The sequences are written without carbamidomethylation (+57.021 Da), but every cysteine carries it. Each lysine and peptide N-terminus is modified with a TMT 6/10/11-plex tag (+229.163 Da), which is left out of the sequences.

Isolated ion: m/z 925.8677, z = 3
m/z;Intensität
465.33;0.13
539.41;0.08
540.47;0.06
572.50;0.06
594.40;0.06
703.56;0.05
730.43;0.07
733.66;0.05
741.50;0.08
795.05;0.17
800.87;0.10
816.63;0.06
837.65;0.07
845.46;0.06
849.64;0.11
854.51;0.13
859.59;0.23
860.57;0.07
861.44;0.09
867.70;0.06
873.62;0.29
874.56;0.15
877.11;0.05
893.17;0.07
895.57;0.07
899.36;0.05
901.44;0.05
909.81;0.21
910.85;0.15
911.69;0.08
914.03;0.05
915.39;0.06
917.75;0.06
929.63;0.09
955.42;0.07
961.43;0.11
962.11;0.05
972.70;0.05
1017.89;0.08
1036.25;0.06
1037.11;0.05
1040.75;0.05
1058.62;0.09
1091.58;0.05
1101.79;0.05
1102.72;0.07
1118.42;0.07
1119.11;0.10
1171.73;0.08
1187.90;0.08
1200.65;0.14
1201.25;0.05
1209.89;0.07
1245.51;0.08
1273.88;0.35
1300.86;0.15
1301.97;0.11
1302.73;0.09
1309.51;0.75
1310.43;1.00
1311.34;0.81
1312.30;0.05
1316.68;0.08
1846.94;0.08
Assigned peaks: 733.66 y2 +KK, 929.63 y4 +PV, 465.33 y4^2, 1058.62 y5 +E, 1187.90 y6 +E, 1316.68 y7 +E, 837.65 y8^2 +K, 961.43 y10^2 +TF, 1017.89 y11^2 +I, 1091.58 y12^2 +F, 1171.73 y13^2 +C, 1245.51 y14^2 +F, 741.50 b4, 854.51 b5 +I, 955.42 b6 +T, 1102.72 b7 +F, 730.43 b8^2 +K, 795.05 b9^2 +E, 859.59 b10^2 +E, 1846.94 b11 +E, 972.70 b12^2 +P, 1200.65 b14^2 +VK, 800.87 b14^3, 1040.75 y5-H2O
First choice: GFCFITFKEEEPVKK
Probability: 0.99
Theoretical neutral mass: 2774.5852 Da | Intensity explained: 27% | Organism: Homo sapiens | Stretches of unproven order: none

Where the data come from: Organism of origin: Homo sapiens. Cleaved with trypsin. Acquisition: CID on Orbitrap Fusion Lumos. Fragments were measured at unit resolution, so match them within 0.5 m/z.